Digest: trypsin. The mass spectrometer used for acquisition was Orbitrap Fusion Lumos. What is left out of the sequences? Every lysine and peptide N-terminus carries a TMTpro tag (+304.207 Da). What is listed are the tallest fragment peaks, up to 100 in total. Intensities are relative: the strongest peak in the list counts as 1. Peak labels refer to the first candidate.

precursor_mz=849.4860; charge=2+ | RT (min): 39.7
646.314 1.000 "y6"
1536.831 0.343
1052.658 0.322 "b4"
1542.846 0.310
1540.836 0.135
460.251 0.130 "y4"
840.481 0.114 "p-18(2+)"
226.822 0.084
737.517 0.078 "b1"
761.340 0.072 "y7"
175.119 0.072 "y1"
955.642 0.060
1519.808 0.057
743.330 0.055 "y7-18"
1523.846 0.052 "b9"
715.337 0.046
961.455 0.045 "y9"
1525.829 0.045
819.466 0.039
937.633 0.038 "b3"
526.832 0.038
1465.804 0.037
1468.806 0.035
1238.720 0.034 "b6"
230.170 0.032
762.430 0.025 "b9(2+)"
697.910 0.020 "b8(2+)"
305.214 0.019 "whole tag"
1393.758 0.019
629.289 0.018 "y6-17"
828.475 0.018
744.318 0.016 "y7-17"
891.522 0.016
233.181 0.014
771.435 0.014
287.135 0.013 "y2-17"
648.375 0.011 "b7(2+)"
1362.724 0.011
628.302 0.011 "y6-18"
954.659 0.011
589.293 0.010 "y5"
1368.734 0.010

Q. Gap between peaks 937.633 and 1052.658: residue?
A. The residue matching the gap of 115.025 is asparagine (N) with deamidation, residue mass 115.027.

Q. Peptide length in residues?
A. 10 residues long.

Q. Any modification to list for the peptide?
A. Yes, it carries deamidation on N4.

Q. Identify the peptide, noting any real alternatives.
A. KISN(+0.98)GEGVER (99%)

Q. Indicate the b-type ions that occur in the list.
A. b1, b3, b4, b6, b7, b8 and b9.